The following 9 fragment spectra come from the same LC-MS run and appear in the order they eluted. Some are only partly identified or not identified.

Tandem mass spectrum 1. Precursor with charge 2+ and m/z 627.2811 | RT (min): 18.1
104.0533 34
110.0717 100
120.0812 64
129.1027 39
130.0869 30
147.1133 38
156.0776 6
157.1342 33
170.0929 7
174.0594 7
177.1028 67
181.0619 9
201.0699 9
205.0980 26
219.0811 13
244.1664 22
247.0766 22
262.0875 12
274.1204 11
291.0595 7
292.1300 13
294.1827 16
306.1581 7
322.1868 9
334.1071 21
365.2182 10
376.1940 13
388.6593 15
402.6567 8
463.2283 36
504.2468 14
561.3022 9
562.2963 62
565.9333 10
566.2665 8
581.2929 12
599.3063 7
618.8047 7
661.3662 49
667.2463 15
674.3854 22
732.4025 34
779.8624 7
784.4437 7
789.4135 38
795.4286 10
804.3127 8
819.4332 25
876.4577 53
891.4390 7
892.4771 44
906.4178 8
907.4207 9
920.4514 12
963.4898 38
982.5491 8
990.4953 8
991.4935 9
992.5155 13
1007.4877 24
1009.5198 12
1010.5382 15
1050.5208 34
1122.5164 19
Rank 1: MDSMDLEREK
ID confidence: 99%
Also possible: nothing close
Calculated mass: 1252.5428 Da | Precursor error: +3.9 ppm | Share of listed intensity explained: 25% | Order taken from the database: E7-E9
Assignments: y1-H2O (129.1027), y6 (789.4135), y1 (147.1133), immonium M (104.0533), y1-NH3 (130.0869), y8 (1007.4877), y5 (674.3854), b2 (247.0766), b3 (334.1071), y9 (1122.5164), y8 2+ (504.2468), a2 (219.0811), y7 (920.4514), y4 (561.3022)

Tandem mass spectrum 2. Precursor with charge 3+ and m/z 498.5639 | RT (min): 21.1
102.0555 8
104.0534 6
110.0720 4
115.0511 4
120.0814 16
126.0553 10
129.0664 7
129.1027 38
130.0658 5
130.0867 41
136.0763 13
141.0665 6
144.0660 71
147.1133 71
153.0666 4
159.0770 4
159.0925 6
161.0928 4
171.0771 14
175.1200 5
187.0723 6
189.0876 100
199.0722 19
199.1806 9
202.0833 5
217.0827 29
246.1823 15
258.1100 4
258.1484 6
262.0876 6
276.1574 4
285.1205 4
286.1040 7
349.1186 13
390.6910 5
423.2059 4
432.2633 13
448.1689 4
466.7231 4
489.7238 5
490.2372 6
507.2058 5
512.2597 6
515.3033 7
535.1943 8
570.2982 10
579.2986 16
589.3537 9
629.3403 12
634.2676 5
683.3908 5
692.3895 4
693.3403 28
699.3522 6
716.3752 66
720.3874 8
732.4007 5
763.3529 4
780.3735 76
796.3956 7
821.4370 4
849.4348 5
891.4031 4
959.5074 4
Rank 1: GGSDAM[Oxidation]EFIAQSHK
ID confidence: 90%
Also possible: nothing close
Calculated mass: 1492.6616 Da | Precursor error: +5.5 ppm | Share of listed intensity explained: 24% | Order taken from the database: D4-M6, E7-F8, A10-H13
Assignments: y1 (147.1133), y1-NH3 (130.0867), y1-H2O (129.1027), immonium F (120.0814), y5 (570.2982), immonium E (102.0555), b6 (535.1943), immonium M (104.0534), b3 (202.0833), y6 (683.3908), immonium H (110.0720), y8 (959.5074), b2 (115.0511)
Probable second peptide in the scan: DTSNM[Oxidation]WVK (2+, m/z 498.73): b2 (217.0827), y2 (246.1823), y3 (432.2633), y4 (579.2986), y5 (693.3403), y6 (780.3735)

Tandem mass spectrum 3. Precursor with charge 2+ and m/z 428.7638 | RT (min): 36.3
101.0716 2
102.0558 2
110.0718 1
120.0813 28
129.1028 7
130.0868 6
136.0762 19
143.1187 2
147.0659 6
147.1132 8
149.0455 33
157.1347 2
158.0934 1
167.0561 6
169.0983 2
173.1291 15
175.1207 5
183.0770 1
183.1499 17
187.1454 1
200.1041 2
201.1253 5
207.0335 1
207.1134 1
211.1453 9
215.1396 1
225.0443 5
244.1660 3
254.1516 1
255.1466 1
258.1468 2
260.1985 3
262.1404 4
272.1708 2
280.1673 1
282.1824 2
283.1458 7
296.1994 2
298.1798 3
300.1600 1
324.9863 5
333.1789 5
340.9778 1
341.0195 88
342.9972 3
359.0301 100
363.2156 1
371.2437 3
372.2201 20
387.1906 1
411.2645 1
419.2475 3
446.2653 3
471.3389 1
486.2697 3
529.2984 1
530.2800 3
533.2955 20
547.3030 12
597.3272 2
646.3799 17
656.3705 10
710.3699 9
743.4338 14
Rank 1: LPLSLADK
ID confidence: 99%
Also possible: nothing close
Calculated mass: 855.5066 Da | Precursor error: +7.6 ppm | Share of listed intensity explained: 26% | Order taken from the database: none
Assignments: y7 2+ (372.2201), y5 (533.2955), a2 (183.1499), y6 (646.3799), y7 (743.4338), b2 (211.1453), y1 (147.1132), y1-H2O (129.1028), y1-NH3 (130.0868), y3 (333.1789), y2 (262.1404), internal-PLS (298.1798), y4 (446.2653), internal-PLSLAD (597.3272), y5-H2O 2+ (258.1468), y7-H2O 2+ (363.2156), b4 (411.2645), internal-SLAD (387.1906), internal-PLS-H2O (280.1673)

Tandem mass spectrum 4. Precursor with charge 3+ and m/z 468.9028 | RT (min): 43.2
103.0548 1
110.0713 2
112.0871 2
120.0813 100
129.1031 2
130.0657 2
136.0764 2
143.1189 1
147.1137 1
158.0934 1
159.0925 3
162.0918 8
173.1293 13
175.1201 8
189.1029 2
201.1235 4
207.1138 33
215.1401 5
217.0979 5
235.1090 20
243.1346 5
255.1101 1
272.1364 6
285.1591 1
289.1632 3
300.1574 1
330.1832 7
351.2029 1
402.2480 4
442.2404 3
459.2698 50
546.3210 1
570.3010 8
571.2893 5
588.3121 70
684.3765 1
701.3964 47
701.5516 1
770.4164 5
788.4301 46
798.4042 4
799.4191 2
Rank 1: HDGLWSYTIGQK
ID confidence: 60%
Also possible: other, probability 40%
Assignments: immonium W (159.0925), immonium Y (136.0764), immonium H (110.0713), y1-H2O (129.1031), y5 (546.3210), y1 (147.1137)

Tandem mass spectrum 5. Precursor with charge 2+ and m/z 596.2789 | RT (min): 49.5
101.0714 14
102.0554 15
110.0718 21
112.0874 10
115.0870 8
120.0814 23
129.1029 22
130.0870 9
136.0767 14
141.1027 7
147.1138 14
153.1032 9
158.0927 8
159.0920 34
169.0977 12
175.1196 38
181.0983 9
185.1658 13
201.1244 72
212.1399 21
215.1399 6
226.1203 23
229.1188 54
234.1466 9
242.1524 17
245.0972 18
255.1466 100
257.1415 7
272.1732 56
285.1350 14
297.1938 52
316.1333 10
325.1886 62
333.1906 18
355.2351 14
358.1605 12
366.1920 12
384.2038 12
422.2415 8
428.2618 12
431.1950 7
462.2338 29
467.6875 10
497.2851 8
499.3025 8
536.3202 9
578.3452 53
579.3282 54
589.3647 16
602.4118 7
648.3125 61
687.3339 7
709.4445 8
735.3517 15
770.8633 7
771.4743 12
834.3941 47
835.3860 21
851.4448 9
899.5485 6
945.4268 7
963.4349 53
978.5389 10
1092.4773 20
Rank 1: VEEWWESAR
ID confidence: 99%
Also possible: nothing close
Calculated mass: 1190.5356 Da | Precursor error: +6.4 ppm | Share of listed intensity explained: 35% | Order taken from the database: S7-A8
Assignments: a2 (201.1244), y5 (648.3125), b2 (229.1188), y7 (963.4349), y6 (834.3941), y1 (175.1196), immonium W (159.0920), y4 (462.2338), y8 (1092.4773), y3 (333.1906), immonium E (102.0554), b3 (358.1605), immonium R-NH3 (112.0874), y1-NH3 (158.0927), y7-H2O (945.4268)

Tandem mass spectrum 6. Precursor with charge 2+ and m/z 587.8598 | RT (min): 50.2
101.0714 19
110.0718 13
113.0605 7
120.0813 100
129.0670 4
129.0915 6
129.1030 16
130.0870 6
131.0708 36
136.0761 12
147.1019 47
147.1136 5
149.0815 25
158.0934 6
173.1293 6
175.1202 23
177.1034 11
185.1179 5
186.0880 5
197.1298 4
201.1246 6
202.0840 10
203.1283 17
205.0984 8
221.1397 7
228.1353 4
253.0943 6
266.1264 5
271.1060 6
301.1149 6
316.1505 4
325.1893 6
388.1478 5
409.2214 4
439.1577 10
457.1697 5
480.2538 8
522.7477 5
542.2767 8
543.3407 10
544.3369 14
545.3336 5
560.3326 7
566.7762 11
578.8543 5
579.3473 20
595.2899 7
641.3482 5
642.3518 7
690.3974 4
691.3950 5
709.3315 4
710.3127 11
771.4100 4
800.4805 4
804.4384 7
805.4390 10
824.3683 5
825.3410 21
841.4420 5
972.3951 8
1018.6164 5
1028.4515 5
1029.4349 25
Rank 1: RGFNLVLISR
ID confidence: 90%
Also possible: nothing close
Calculated mass: 1173.6982 Da | Precursor error: +5.8 ppm | Share of listed intensity explained: 23% | Order taken from the database: G2-L7, I8-S9
Assignments: immonium F (120.0813), y1 (175.1202), parent-NH3 2+ (579.3473), y1-NH3 (158.0934), y9 (1018.6164), parent-H2O 2+ (578.8543), b7 (800.4805)

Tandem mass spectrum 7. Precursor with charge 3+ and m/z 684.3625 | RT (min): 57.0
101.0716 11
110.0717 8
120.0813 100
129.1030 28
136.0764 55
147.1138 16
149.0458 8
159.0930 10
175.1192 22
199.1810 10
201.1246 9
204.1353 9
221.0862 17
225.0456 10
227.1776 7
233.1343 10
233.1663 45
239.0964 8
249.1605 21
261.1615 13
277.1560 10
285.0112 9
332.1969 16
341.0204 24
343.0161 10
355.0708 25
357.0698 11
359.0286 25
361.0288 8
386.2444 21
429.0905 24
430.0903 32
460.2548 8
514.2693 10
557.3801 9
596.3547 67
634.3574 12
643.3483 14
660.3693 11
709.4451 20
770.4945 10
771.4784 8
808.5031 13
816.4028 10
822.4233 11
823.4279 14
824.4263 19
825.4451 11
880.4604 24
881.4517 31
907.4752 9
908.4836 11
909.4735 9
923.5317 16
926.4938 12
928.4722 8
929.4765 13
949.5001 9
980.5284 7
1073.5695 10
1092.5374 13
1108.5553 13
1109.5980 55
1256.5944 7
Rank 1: KVYTGFGATFVGYSLQGAGK
ID confidence: 90%
Also possible: nothing close
Calculated mass: 2050.0524 Da | Precursor error: +6.5 ppm | Share of listed intensity explained: 30% | Order taken from the database: K1-A8, T9-V11, S14-L15, G17-A18
Assignments: immonium F (120.0813), immonium Y (136.0764), y1-H2O (129.1030), y9 (880.4604), b8 (824.4263), y1 (147.1138), y4 (332.1969), y7-NH3 (643.3483), y8 (823.4279), immonium Q (101.0716), y17-NH3 2+ (822.4233), y7 (660.3693), y2 (204.1353), b9-H2O (907.4752), y5 (460.2548)

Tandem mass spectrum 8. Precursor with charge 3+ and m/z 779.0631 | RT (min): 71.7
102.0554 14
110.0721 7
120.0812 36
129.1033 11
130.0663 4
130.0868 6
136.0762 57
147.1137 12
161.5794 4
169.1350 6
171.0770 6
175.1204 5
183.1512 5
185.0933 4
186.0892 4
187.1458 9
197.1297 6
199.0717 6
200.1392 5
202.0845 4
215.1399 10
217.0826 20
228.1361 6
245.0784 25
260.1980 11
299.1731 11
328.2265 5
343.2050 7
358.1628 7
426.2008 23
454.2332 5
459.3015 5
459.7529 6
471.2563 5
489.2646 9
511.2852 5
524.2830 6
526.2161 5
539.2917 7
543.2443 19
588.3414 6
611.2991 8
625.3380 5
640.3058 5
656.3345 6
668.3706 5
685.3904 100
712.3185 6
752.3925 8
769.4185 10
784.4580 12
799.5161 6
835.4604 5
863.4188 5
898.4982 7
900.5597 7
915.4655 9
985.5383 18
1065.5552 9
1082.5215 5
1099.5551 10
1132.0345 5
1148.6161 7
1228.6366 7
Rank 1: DELNALLTTSEYSNVPVNDIK
ID confidence: 99%
Also possible: nothing close
Calculated mass: 2334.1591 Da | Precursor error: +3.6 ppm | Share of listed intensity explained: 70% | Order taken from the database: D1-E2, N4-A5, T8-E11, N18-D19
Assignments: y6 (685.3904), immonium Y (136.0762), b2 (245.0784), internal-PVND (426.2008), a2 (217.0826), b5 (543.2443), y9 (985.5383), immonium E (102.0554), y7 (784.4580), y1 (147.1137), internal-LNA (299.1731), y2 (260.1980), y1-H2O (129.1033), internal-LT (215.1399), b7 (769.4185), y4 (489.2646), internal-LT-CO (187.1458), b7-NH3 (752.3925), y8 (898.4982), y10 (1148.6161), y6 2+ (343.2050), b3 (358.1628), y5 (588.3414), y1-NH3 (130.0868), internal-VP (197.1297), internal-LN (228.1361), internal-VP-CO (169.1350), b6 (656.3345), b5-NH3 (526.2161), internal-LLT (328.2265), y4-H2O (471.2563), internal-LN-CO (200.1392), y6-NH3 (668.3706), internal-SN (202.0845), internal-NA (186.0892)

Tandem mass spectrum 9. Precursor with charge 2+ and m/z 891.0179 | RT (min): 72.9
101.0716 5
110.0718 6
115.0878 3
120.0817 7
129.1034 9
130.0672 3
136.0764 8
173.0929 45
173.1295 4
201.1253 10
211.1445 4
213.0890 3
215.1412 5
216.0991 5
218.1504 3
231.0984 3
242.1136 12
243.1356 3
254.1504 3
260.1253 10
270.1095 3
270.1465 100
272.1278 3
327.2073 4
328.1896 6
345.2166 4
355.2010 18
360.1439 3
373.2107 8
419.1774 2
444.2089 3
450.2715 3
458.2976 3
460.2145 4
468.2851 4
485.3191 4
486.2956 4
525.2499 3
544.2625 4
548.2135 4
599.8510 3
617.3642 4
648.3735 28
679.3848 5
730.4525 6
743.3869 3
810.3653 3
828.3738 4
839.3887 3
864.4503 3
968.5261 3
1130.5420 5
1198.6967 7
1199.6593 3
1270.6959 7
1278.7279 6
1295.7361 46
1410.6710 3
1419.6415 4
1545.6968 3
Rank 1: TASLLPPNSGILGQLTAK
ID confidence: 90%
Also possible: nothing close
Calculated mass: 1780.0094 Da | Precursor error: +6.6 ppm | Share of listed intensity explained: 51% | Order taken from the database: T1-A2, P7-I11, G13-T16, A17-K18
Assignments: y13 (1295.7361), b2 (173.0929), y13 2+ (648.3735), b4-H2O (355.2010), b3-H2O (242.1136), y2-NH3 (201.1253), b3 (260.1253), y1-H2O (129.1034), b4 (373.2107), y12 (1198.6967), y7 (730.4525), y13-NH3 (1278.7279), immonium Q (101.0716), internal-LT (215.1412), a4 (345.2166), y6 (617.3642), b5-H2O (468.2851), b5 (486.2956), internal-LP (211.1445), b9-NH3 (864.4503), a5 (458.2976), y2 (218.1504), y12 2+ (599.8510)

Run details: Origin (species): Saccharomyces cerevisiae. Percoll-gradient purified mitochondria from YPGlyA-grown cells, guanidine lysis, acetone precipitation, tryptic digestion; Evosep One with Orbitrap Exploris 480, DDA positive mode; searches include phosphoadenosine (HKSTY) and phosphorylation variable modifications. Sample conditions: material: mitochondria; genotype: fmp40 deletion; method: Orbitrap Exploris 480, DDA positive mode. Digestion: trypsin. Method used for fragmentation: HCD.